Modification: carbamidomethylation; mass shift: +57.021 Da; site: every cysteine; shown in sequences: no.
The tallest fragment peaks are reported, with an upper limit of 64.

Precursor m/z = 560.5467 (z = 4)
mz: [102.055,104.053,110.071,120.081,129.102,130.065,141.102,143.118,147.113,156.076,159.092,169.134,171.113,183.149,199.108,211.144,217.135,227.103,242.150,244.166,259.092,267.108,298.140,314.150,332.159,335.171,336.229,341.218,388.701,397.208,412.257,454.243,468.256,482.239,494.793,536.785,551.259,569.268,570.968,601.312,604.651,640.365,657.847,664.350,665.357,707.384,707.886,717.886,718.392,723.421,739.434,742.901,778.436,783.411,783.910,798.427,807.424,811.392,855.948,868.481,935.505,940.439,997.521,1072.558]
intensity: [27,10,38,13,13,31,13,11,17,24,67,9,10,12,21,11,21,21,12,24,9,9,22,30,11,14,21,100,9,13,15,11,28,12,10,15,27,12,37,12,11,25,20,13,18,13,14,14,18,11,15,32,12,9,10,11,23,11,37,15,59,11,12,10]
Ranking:
#1 AGLWTPEAVIEHPDAVRQLH (prob. 99%)
PTMs: none; Precursor error: +1.4 ppm; Protein match: S-methylmethionine--homocysteine S-methyltransferase BHMT2 (BHMT2, Q9H2M3); Location: 41-60; Precursor neutral mass: 2238.158 Da; Stretches of unproven order: A1-L3, P13-D14, A15-L19
Peak assignments: W immonium at 159.092, y8 at 935.505, H immonium at 110.071, y15++ at 855.948, y15+++ at 570.968, y13++ at 742.901, y8++ at 468.256, E immonium at 102.055, y1 at 156.076, y14++ at 807.424, internal PEA at 298.140, y11++ at 657.847, y9++ at 536.785, y12++ isotope at 707.886, y12++ at 707.384, internal PEAV at 397.208, y10++ at 601.312, b3 at 242.150, y16+++ at 604.651, y6 at 723.421, y9 at 1072.558

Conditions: In terms of species, the sample is from Homo sapiens. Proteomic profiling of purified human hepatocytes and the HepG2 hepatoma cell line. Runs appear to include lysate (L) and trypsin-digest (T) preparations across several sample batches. Sample conditions: method: Q Exactive, LC-MS/MS. Which fragmentation method? HCD.